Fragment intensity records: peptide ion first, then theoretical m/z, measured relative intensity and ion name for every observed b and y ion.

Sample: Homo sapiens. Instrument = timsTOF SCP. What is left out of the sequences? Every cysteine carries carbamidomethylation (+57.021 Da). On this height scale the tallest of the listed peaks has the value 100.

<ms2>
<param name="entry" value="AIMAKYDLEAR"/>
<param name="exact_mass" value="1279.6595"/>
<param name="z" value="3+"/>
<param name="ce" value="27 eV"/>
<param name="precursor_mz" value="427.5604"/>
<peakList>
<ion mz="246.156" intensity="52" ion="y2"/>
<ion mz="375.199" intensity="23" ion="y3"/>
<ion mz="383.690" intensity="31" ion="y6²⁺"/>
<ion mz="447.738" intensity="100" ion="y7²⁺"/>
<ion mz="483.256" intensity="47" ion="y8²⁺"/>
<ion mz="488.283" intensity="38" ion="y4"/>
<ion mz="548.776" intensity="42" ion="y9²⁺"/>
<ion mz="603.310" intensity="63" ion="y5"/>
<ion mz="678.364" intensity="19" ion="b6"/>
<ion mz="766.373" intensity="35" ion="y6"/>
<ion mz="894.468" intensity="37" ion="y7"/>
<ion mz="965.505" intensity="18" ion="y8"/>
</peakList>
</ms2>

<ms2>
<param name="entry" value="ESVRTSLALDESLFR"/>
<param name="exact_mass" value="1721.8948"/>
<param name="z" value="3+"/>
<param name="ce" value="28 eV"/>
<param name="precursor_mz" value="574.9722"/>
<peakList>
<ion mz="322.187" intensity="48" ion="y2"/>
<ion mz="330.669" intensity="71" ion="b6²⁺"/>
<ion mz="435.271" intensity="81" ion="y3"/>
<ion mz="479.272" intensity="80" ion="b9²⁺"/>
<ion mz="522.303" intensity="71" ion="y4"/>
<ion mz="536.785" intensity="77" ion="b10²⁺"/>
<ion mz="644.823" intensity="68" ion="b12²⁺"/>
<ion mz="651.346" intensity="46" ion="y5"/>
<ion mz="660.331" intensity="33" ion="b6"/>
<ion mz="766.373" intensity="100" ion="y6"/>
<ion mz="773.415" intensity="71" ion="b7"/>
<ion mz="797.433" intensity="20" ion="y14²⁺"/>
<ion mz="844.452" intensity="48" ion="b8"/>
<ion mz="879.457" intensity="37" ion="y7"/>
<ion mz="950.494" intensity="21" ion="y8"/>
<ion mz="957.536" intensity="30" ion="b9"/>
<ion mz="1072.563" intensity="53" ion="b10"/>
</peakList>
</ms2>

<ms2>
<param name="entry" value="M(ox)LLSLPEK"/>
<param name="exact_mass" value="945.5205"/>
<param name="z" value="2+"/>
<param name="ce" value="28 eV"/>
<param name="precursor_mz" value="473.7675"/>
<peakList>
<ion mz="373.208" intensity="71" ion="y3"/>
<ion mz="374.211" intensity="91" ion="b3"/>
<ion mz="486.292" intensity="87" ion="y4"/>
<ion mz="573.324" intensity="100" ion="y5"/>
<ion mz="574.327" intensity="69" ion="b5"/>
<ion mz="686.408" intensity="73" ion="y6"/>
<ion mz="799.492" intensity="52" ion="y7"/>
</peakList>
</ms2>

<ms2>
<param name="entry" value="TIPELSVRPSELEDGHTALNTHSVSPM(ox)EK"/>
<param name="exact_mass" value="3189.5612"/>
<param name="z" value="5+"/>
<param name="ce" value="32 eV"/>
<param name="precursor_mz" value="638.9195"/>
<peakList>
<ion mz="465.721" intensity="72" ion="y8²⁺"/>
<ion mz="520.244" intensity="46" ion="y4"/>
<ion mz="573.266" intensity="98" ion="y10²⁺"/>
<ion mz="605.327" intensity="32" ion="b11²⁺"/>
<ion mz="607.276" intensity="22" ion="y5"/>
<ion mz="629.808" intensity="67" ion="y11²⁺"/>
<ion mz="665.327" intensity="60" ion="y12²⁺"/>
<ion mz="706.344" intensity="39" ion="y6"/>
<ion mz="715.851" intensity="83" ion="y13²⁺"/>
<ion mz="793.376" intensity="41" ion="y7"/>
<ion mz="870.404" intensity="100" ion="y16²⁺"/>
<ion mz="896.520" intensity="52" ion="b8"/>
<ion mz="1031.483" intensity="48" ion="y9"/>
</peakList>
</ms2>

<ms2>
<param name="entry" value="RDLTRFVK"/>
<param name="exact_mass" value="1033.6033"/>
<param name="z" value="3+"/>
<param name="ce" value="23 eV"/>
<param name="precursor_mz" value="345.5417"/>
<peakList>
<ion mz="272.135" intensity="25" ion="b2"/>
<ion mz="321.688" intensity="100" ion="b5²⁺"/>
<ion mz="385.219" intensity="20" ion="b3"/>
<ion mz="393.250" intensity="33" ion="y3"/>
<ion mz="395.222" intensity="43" ion="b6²⁺"/>
<ion mz="444.756" intensity="39" ion="b7²⁺"/>
<ion mz="486.267" intensity="48" ion="b4"/>
<ion mz="549.351" intensity="29" ion="y4"/>
<ion mz="650.398" intensity="24" ion="y5"/>
<ion mz="789.437" intensity="8" ion="b6"/>
<ion mz="878.509" intensity="17" ion="y7"/>
</peakList>
</ms2>

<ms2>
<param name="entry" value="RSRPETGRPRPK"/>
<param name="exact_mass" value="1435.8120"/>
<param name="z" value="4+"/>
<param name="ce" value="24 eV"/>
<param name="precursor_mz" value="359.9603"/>
<peakList>
<ion mz="244.140" intensity="50" ion="b2"/>
<ion mz="249.151" intensity="16" ion="b4²⁺"/>
<ion mz="313.672" intensity="64" ion="b5²⁺"/>
<ion mz="392.707" intensity="100" ion="b7²⁺"/>
<ion mz="400.267" intensity="24" ion="y3"/>
<ion mz="406.248" intensity="44" ion="y7²⁺"/>
<ion mz="470.757" intensity="11" ion="b8²⁺"/>
<ion mz="470.770" intensity="68" ion="y8²⁺"/>
<ion mz="497.294" intensity="46" ion="b4"/>
<ion mz="497.319" intensity="77" ion="y4"/>
<ion mz="519.284" intensity="43" ion="b9²⁺"/>
<ion mz="519.296" intensity="48" ion="y9²⁺"/>
<ion mz="784.406" intensity="27" ion="b7"/>
</peakList>
</ms2>

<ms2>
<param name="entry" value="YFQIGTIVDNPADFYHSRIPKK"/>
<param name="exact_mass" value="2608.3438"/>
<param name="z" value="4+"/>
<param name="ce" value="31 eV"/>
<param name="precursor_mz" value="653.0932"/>
<peakList>
<ion mz="311.139" intensity="69" ion="b2"/>
<ion mz="372.261" intensity="100" ion="y3"/>
<ion mz="439.198" intensity="54" ion="b3"/>
<ion mz="710.351" intensity="38" ion="b6"/>
<ion mz="728.478" intensity="31" ion="y6"/>
<ion mz="729.896" intensity="39" ion="y12²⁺"/>
<ion mz="786.918" intensity="58" ion="y13²⁺"/>
<ion mz="823.435" intensity="38" ion="b7"/>
<ion mz="844.431" intensity="79" ion="y14²⁺"/>
<ion mz="865.537" intensity="45" ion="y7"/>
<ion mz="893.965" intensity="63" ion="y15²⁺"/>
<ion mz="922.503" intensity="43" ion="b8"/>
<ion mz="950.507" intensity="32" ion="y16²⁺"/>
<ion mz="1029.542" intensity="47" ion="y18²⁺"/>
<ion mz="1151.573" intensity="40" ion="b10"/>
</peakList>
</ms2>

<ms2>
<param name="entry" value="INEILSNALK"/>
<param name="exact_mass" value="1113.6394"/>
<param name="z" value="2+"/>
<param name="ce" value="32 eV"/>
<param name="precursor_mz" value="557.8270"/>
<peakList>
<ion mz="228.134" intensity="17" ion="b2"/>
<ion mz="260.197" intensity="9" ion="y2"/>
<ion mz="331.234" intensity="10" ion="y3"/>
<ion mz="357.177" intensity="46" ion="b3"/>
<ion mz="445.277" intensity="27" ion="y4"/>
<ion mz="470.261" intensity="21" ion="b4"/>
<ion mz="532.309" intensity="18" ion="y5"/>
<ion mz="583.345" intensity="11" ion="b5"/>
<ion mz="645.393" intensity="100" ion="y6"/>
<ion mz="670.377" intensity="9" ion="b6"/>
<ion mz="758.477" intensity="28" ion="y7"/>
<ion mz="784.420" intensity="6" ion="b7"/>
<ion mz="855.457" intensity="6" ion="b8"/>
<ion mz="887.520" intensity="27" ion="y8"/>
<ion mz="968.541" intensity="4" ion="b9"/>
<ion mz="1001.563" intensity="16" ion="y9"/>
</peakList>
</ms2>

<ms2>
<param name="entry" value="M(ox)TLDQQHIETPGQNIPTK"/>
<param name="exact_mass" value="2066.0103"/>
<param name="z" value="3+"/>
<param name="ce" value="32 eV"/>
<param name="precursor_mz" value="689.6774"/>
<peakList>
<ion mz="345.213" intensity="61" ion="y3"/>
<ion mz="427.740" intensity="90" ion="y8²⁺"/>
<ion mz="556.756" intensity="100" ion="b9²⁺"/>
<ion mz="599.327" intensity="79" ion="y11²⁺"/>
<ion mz="607.280" intensity="71" ion="b10²⁺"/>
<ion mz="700.399" intensity="40" ion="y6"/>
<ion mz="733.319" intensity="57" ion="b6"/>
<ion mz="854.473" intensity="7" ion="y8"/>
<ion mz="909.971" intensity="90" ion="y16²⁺"/>
<ion mz="960.495" intensity="50" ion="y17²⁺"/>
<ion mz="1084.563" intensity="52" ion="y10"/>
</peakList>
</ms2>

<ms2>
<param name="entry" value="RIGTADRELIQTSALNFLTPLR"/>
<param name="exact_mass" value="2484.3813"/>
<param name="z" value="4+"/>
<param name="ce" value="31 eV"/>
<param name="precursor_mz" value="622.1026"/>
<peakList>
<ion mz="385.256" intensity="57" ion="y3"/>
<ion mz="486.303" intensity="55" ion="y4"/>
<ion mz="487.295" intensity="40" ion="y8²⁺"/>
<ion mz="506.780" intensity="57" ion="b9²⁺"/>
<ion mz="599.388" intensity="63" ion="y5"/>
<ion mz="756.910" intensity="75" ion="b14²⁺"/>
<ion mz="813.452" intensity="100" ion="b15²⁺"/>
<ion mz="870.474" intensity="55" ion="b16²⁺"/>
<ion mz="1029.571" intensity="61" ion="y18²⁺"/>
</peakList>
</ms2>

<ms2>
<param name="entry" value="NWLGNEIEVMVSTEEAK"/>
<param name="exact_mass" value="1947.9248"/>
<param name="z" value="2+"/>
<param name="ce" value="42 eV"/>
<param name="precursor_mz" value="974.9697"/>
<peakList>
<ion mz="301.130" intensity="58" ion="b2"/>
<ion mz="414.214" intensity="100" ion="b3"/>
<ion mz="471.235" intensity="90" ion="b4"/>
<ion mz="476.235" intensity="45" ion="y4"/>
<ion mz="577.283" intensity="13" ion="y5"/>
<ion mz="585.278" intensity="16" ion="b5"/>
<ion mz="664.315" intensity="78" ion="y6"/>
<ion mz="714.321" intensity="69" ion="b6"/>
<ion mz="763.383" intensity="53" ion="y7"/>
<ion mz="827.405" intensity="31" ion="b7"/>
<ion mz="894.424" intensity="27" ion="y8"/>
<ion mz="956.447" intensity="49" ion="b8"/>
<ion mz="993.492" intensity="31" ion="y9"/>
<ion mz="1055.516" intensity="50" ion="b9"/>
<ion mz="1122.535" intensity="58" ion="y10"/>
<ion mz="1186.556" intensity="45" ion="b10"/>
<ion mz="1535.726" intensity="27" ion="y14"/>
</peakList>
</ms2>

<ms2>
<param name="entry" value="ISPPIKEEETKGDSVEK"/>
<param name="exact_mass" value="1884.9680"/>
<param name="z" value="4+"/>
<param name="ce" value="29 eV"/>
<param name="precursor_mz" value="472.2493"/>
<peakList>
<ion mz="375.224" intensity="58" ion="y3"/>
<ion mz="462.256" intensity="37" ion="y4"/>
<ion mz="496.748" intensity="58" ion="y9²⁺"/>
<ion mz="634.304" intensity="31" ion="y6"/>
<ion mz="746.380" intensity="66" ion="y13²⁺"/>
<ion mz="762.399" intensity="40" ion="y7"/>
<ion mz="794.907" intensity="100" ion="y14²⁺"/>
<ion mz="863.447" intensity="10" ion="y8"/>
</peakList>
</ms2>

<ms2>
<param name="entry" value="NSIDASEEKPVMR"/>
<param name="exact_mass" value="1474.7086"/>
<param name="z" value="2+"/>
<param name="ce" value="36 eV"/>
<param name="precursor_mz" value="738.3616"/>
<peakList>
<ion mz="306.159" intensity="83" ion="y2"/>
<ion mz="430.193" intensity="77" ion="b4"/>
<ion mz="501.230" intensity="58" ion="b5"/>
<ion mz="502.281" intensity="100" ion="y4"/>
<ion mz="588.262" intensity="45" ion="b6"/>
<ion mz="759.418" intensity="53" ion="y6"/>
<ion mz="846.348" intensity="78" ion="b8"/>
<ion mz="888.461" intensity="48" ion="y7"/>
<ion mz="975.493" intensity="21" ion="y8"/>
<ion mz="1046.530" intensity="29" ion="y9"/>
<ion mz="1071.495" intensity="20" ion="b10"/>
<ion mz="1161.557" intensity="37" ion="y10"/>
</peakList>
</ms2>